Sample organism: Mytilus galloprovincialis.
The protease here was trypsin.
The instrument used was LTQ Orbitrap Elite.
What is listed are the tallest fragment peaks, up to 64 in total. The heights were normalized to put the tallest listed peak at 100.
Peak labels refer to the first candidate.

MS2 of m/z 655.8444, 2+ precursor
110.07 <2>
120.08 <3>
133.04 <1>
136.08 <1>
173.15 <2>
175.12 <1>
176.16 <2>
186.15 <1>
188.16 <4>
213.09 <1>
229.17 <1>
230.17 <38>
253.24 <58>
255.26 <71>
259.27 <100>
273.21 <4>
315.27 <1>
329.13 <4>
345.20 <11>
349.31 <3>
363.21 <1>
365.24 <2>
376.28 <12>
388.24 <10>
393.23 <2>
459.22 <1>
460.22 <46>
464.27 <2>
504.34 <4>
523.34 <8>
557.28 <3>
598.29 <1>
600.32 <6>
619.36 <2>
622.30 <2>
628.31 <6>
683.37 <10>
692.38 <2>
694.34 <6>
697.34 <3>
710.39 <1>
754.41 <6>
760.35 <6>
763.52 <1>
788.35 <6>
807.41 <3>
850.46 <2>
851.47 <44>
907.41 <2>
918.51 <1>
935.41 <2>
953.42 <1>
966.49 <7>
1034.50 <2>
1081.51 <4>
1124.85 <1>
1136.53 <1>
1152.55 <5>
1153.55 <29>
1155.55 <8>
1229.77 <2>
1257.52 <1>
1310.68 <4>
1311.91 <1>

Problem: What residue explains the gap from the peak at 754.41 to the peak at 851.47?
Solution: The two peaks differ by 97.06; this matches proline (P), residue mass 97.05.

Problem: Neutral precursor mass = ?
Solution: 1309.674 Da, found by subtracting 1.00728 from the m/z and multiplying the difference by 2.

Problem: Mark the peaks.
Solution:
376.28: y1
523.34: y2
683.37: y3
754.41: y4
851.47: y5
966.49: y6
345.20: b1
460.22: b2
557.28: b3
628.31: b4
788.35: b5
935.41: b6
600.32: a4
760.35: a5
1310.68: prec
329.13: internal PAC[+57.0215]
120.08: immonium F
133.04: immonium C(cam)
230.17: intact tag

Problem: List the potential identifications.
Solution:
1) [+229.1629]-DDPAC[+57.0215]FK[+229.1629] (99%)